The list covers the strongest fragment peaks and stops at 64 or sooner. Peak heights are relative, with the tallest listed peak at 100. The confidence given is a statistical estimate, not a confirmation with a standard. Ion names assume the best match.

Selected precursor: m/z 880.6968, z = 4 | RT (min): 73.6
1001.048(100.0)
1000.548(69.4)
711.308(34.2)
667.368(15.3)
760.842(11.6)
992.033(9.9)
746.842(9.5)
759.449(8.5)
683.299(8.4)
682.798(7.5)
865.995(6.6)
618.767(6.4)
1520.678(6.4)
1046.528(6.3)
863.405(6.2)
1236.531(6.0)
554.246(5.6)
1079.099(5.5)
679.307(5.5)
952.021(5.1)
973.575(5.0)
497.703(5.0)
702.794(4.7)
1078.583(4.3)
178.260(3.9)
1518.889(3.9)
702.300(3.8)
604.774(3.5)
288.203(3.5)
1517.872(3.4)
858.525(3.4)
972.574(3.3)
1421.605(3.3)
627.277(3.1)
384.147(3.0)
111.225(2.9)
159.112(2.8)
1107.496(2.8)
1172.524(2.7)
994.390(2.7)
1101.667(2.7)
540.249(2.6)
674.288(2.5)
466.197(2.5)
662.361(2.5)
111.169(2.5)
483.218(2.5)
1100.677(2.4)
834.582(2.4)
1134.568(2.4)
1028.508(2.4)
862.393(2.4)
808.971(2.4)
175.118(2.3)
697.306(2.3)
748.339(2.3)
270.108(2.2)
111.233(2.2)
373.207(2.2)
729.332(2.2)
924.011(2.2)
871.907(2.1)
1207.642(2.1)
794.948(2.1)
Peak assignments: y1 (175.118); y2 (288.203); y8 (972.574); y9 (1100.677); y13 (1517.872); y13^2 (759.449); y14^2 (808.971); y15^2 (865.995); y17^2 (952.021); y18^2 (1000.548); y18^3 (667.368); y20^2 (1078.583); b8 (994.390); b8^2 (497.703); b9 (1107.496); b9^2 (554.246); b10 (1236.531); b10^2 (618.767); b11^2 (682.798); b12 (1421.605); b12^2 (711.308); b13 (1520.678); b13^2 (760.842); y18-17^2 (992.033); b10-64 (1172.524); b11-17^2 (674.288); b12-18^2 (702.300); b12-17^2 (702.794); a2 (159.112); internal-PGD (270.108); internal-PGDN (384.147); internal-PGDNV (483.218); b11^2 M+1 (683.299); y18^2 M+1 (1001.048)
Putative peptide: SVEM(+15.99)HHEQLEQGVPGDNVGFNVKNVSVK(+28.03)EIR
How sure: 75%
Other possibilities: none in contention

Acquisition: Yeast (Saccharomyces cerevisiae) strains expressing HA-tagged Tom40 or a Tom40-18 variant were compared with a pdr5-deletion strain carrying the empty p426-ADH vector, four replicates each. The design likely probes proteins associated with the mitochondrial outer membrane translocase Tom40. Conditions of this sample: organism: Saccharomyces cerevisiae. Proteins were subjected to digestion with trypsin. Fragmentation used: HCD.